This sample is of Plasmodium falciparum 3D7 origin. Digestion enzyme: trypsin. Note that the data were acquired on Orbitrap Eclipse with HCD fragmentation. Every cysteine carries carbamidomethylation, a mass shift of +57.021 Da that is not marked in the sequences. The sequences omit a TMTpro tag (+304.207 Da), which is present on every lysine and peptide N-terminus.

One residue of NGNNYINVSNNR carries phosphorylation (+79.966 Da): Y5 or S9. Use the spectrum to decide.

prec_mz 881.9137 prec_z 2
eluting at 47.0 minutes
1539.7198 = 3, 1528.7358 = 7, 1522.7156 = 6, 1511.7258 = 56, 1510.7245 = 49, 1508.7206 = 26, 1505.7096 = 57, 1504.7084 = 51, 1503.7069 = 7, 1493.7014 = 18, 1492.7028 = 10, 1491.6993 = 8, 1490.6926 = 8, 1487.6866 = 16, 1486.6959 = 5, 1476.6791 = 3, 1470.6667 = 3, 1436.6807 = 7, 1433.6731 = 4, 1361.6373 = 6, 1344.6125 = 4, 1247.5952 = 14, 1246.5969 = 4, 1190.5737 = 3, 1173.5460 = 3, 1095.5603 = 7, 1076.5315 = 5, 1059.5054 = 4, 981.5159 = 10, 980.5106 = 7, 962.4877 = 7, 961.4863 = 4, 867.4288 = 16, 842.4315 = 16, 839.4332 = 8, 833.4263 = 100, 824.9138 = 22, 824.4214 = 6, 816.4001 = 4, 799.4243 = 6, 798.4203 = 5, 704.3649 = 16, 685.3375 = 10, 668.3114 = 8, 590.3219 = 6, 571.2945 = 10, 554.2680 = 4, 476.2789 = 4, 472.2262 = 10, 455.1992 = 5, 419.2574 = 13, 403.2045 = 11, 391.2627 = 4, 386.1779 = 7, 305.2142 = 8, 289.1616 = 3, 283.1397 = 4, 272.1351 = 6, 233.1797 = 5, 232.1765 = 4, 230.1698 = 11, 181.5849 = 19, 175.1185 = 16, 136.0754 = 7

b5 at 867.4288 and b6 at 980.5106 will fit S9 but will not fit Y5. The modified residue is S9: NGNNYINVS[Phospho]NNR.

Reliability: 0.99
Fragment ions:
136.0754 imm Y
175.1185 y1
272.1351 y2-NH3
289.1616 y2
305.2142 tag ion
386.1779 y3-NH3
391.2627 a1
403.2045 y3
419.2574 b1
472.2262 y4-H3PO4
476.2789 b2
571.2945 y5-H3PO4
590.3219 b3
685.3375 y6-H3PO4
704.3649 b4
798.4203 y7-H3PO4
839.4332 a5
867.4288 b5
961.4863 y8-H3PO4
980.5106 b6
1246.5969 y11-H3PO4